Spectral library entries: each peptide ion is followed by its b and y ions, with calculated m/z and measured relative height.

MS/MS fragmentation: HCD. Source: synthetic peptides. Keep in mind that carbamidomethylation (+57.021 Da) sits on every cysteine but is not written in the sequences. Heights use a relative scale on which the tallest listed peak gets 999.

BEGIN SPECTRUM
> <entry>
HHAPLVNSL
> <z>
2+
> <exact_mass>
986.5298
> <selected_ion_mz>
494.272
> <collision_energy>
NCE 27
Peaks
110.071,50 (immonium H) | 132.102,120 (y1) | 219.134,519 (y2) | 222.111,20 (b4^2) | 275.125,280 (b2) | 278.653,110 (b5^2) |
328.187,120 (b6^2) | 333.177,180 (y3) | 346.162,300 (b3) | 385.209,609 (b7^2) | 428.725,370 (b8^2) | 432.245,20 (y4) |
443.215,20 (b4) | 556.299,609 (b5) | 642.382,40 (y6) | 655.367,999 (b6) | 713.419,10 (y7) | 769.410,539 (b7) |
856.442,120 (b8)
END SPECTRUM

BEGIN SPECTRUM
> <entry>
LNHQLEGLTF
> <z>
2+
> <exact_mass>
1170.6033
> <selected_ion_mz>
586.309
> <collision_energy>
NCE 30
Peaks
166.086,559 (y1) | 267.134,999 (y2) | 365.193,120 (b3) | 453.246,60 (b8^2) | 493.252,180 (b4) | 503.769,190 (b9^2) |
606.336,160 (b5) | 735.378,200 (b6) | 792.400,460 (b7) | 905.484,559 (b8) | 1006.532,100 (b9)
END SPECTRUM

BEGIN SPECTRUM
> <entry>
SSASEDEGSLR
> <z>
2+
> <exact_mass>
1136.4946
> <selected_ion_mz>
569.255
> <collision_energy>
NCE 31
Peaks
175.071,270 (b2) | 175.119,300 (y1) | 246.108,100 (b3) | 288.203,100 (y2) | 333.140,70 (b4) | 375.235,60 (y3) |
432.257,310 (y4) | 482.223,80 (y9^2) | 561.299,400 (y5) | 676.326,679 (y6) | 805.369,539 (y7) | 892.401,999 (y8) |
963.438,599 (y9)
END SPECTRUM

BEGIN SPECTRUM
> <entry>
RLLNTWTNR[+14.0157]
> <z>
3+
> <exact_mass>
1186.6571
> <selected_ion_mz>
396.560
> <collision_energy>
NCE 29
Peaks
189.135,240 (y1) | 202.616,10 (y3^2) | 270.192,140 (b2) | 303.178,160 (y2) | 383.277,190 (b3) | 404.225,999 (y3) |
497.319,430 (b4) | 590.305,190 (y4) | 598.367,280 (b5) | 691.352,30 (y5)
END SPECTRUM

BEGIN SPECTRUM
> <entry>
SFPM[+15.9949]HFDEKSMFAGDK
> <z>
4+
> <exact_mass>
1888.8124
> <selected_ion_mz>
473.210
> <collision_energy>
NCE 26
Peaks
147.113,50 (y1) | 235.108,120 (b2) | 319.161,40 (y3) | 390.198,70 (y4) | 442.221,40 (y8^2) | 506.742,180 (y9^2) |
520.227,30 (y13^3) | 537.267,110 (y5) | 552.578,999 (y14^3) | 564.255,10 (y10^2) | 637.790,50 (y11^2) | 668.307,50 (y6) |
706.319,170 (y12^2) | 755.339,220 (y7) | 779.837,50 (y13^2)
END SPECTRUM

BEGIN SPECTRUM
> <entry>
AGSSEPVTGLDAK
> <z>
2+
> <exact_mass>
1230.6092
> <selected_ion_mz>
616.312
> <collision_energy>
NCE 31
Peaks
129.066,50 (b2) | 147.113,60 (y1) | 216.098,60 (b3) | 218.150,70 (y2) | 303.130,20 (b4) | 333.177,50 (y3) |
400.729,160 (y8^2) | 432.173,60 (b5) | 446.261,20 (y4) | 503.282,90 (y5) | 604.330,160 (y6) | 628.294,10 (b7) |
703.398,60 (y7) | 800.451,999 (y8) | 929.494,80 (y9) | 1016.526,70 (y10) | 1103.558,10 (y11)
END SPECTRUM

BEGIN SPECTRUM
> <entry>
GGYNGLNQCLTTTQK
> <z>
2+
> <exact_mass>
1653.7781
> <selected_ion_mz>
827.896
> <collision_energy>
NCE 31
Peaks
147.113,150 (y1) | 275.171,190 (y2) | 278.114,370 (b3) | 376.219,420 (y3) | 392.156,130 (b4) | 449.178,130 (b5) |
477.267,549 (y4) | 547.269,30 (y9^2) | 562.262,40 (b6) | 578.314,659 (y5) | 676.305,30 (b7) | 689.343,20 (y12^2) |
691.398,310 (y6) | 804.363,40 (b8) | 851.429,619 (y7) | 979.488,330 (y8) | 1077.478,30 (b10) | 1093.531,999 (y9) |
1206.615,170 (y10) | 1263.636,390 (y11) | 1377.679,90 (y12)
END SPECTRUM

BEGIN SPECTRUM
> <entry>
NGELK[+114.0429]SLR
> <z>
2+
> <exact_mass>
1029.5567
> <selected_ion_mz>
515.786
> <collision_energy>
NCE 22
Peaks
172.072,370 (b2) | 175.119,220 (y1) | 288.203,110 (y2) | 301.114,659 (b3) | 309.190,40 (y4^2) | 365.732,110 (y5^2) |
375.235,749 (y3) | 414.198,230 (b4) | 430.253,190 (y6^2) | 458.764,859 (y7^2) | 617.373,759 (y4) | 656.336,300 (b5) |
730.457,999 (y5) | 743.368,70 (b6) | 856.452,110 (b7) | 859.500,210 (y6) | 916.521,120 (y7)
END SPECTRUM